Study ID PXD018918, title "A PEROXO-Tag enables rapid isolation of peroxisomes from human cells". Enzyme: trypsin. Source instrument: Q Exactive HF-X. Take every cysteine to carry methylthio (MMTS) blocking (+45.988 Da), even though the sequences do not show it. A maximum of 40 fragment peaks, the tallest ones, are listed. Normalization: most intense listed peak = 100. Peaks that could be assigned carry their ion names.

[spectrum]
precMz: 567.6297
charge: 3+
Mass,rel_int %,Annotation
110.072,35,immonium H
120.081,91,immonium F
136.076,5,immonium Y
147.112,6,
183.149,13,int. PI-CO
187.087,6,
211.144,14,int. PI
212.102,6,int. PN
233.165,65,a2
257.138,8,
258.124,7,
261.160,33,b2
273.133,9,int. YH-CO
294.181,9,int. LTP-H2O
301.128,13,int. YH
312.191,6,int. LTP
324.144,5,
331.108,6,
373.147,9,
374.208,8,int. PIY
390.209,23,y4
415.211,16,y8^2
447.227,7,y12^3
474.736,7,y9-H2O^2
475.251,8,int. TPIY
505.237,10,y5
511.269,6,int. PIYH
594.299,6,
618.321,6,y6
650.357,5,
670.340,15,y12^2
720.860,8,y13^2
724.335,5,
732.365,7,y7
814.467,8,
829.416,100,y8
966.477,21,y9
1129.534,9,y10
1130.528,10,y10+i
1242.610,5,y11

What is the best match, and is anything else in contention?
#1 FLTPIYHPNIDSAGR, almost certain, 99%